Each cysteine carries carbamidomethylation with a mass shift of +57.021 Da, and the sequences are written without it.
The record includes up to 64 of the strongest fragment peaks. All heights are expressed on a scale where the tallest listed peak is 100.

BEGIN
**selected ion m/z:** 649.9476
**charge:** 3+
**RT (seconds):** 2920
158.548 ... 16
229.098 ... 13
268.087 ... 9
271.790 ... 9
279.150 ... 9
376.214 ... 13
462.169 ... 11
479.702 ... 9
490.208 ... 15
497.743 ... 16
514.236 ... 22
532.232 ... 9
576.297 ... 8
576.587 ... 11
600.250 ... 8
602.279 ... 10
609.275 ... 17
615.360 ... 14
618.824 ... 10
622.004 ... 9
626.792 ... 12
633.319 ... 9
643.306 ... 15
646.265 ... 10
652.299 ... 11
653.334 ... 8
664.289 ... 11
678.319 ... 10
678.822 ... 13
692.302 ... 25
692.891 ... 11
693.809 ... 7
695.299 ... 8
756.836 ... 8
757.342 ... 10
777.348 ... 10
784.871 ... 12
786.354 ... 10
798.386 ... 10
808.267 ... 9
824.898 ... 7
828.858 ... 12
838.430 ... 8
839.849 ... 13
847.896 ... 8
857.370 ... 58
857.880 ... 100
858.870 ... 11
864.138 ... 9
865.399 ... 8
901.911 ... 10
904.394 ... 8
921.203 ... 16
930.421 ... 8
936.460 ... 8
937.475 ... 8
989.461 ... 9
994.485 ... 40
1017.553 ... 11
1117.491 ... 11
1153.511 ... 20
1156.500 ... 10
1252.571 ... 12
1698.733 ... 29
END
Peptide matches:
* SFGSGEMVCGERPMFEK, 90%
Mods: only the fixed ones | Molecular formula: C82H126N22O27S3 | Calculated mass: 1946.8325 Da | Mass error: -5.9 ppm | Explained intensity: 30% | Backbone bonds with an ion: 7 of 16 | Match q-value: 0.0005 | Neutral mass: 1946.821 Da | Residues whose order the peaks leave open: S1-F2, S4-G5, C9-G10, E11-K17
Fragment annotation:
y15²⁺ iso1: 857.88
y15²⁺: 857.37
y11²⁺: 692.30
y9: 1153.51
y10²⁺: 626.79
y14²⁺: 828.86
y10: 1252.57
y12²⁺ iso1: 757.34
y12²⁺: 756.84
y7: 936.46

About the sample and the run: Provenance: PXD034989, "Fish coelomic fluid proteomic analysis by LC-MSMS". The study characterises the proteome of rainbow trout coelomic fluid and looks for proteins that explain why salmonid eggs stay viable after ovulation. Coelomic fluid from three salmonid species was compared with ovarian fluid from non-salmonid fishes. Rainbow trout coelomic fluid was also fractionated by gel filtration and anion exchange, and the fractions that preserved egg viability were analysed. enzyme=trypsin. Which instrument? timsTOF Pro.